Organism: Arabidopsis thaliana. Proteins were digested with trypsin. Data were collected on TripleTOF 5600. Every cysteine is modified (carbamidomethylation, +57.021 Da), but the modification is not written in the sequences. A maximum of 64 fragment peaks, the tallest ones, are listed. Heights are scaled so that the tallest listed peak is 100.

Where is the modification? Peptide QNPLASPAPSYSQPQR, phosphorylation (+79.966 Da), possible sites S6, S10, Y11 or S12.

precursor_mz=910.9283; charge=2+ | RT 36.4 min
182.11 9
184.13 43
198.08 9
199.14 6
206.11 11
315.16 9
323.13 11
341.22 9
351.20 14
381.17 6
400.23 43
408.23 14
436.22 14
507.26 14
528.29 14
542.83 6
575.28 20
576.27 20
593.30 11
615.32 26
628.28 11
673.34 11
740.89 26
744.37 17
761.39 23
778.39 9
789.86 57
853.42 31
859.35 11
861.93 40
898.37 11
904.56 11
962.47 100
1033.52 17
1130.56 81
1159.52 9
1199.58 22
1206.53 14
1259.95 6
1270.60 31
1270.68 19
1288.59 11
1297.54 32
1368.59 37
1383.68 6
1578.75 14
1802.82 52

The peptide is QNPLAS[Phospho]PAPSYSQPQR; the site is S6. S6 accounts for y8+ at 962.47, y9+ at 1033.52 and y10+ at 1130.56, which S10 cannot do. S6, not Y11, is consistent with y8+ at 962.47, y9+ at 1033.52 and y10+ at 1130.56. It is S6, and not S12, that fits y5+ at 615.32, y8+ at 962.47 and y10+ at 1130.56.

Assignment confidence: 90%
Fragment assignments: 400.23 -> y3+ | 528.29 -> y4+ | 615.32 -> y5+ | 778.39 -> y6+ | 962.47 -> y8+ | 1033.52 -> y9+ | 1130.56 -> y10+ | 1297.54 -> y11+ | 1368.59 -> y12+ | 1578.75 -> y14+ | 789.86 -> y14++ | 1206.53 -> b11+ | 1199.58 -> y11-H3PO4+ | 1270.60 -> y12-H3PO4+ | 1383.68 -> y13-H3PO4+ | 740.89 -> y14-H3PO4++ | 323.13 -> b3-NH3+ | 436.22 -> b4-NH3+ | 507.26 -> b5-NH3+ | 593.30 -> b6-H3PO4+ | 761.39 -> b8-H3PO4+ | 861.93 -> precursor-H3PO4++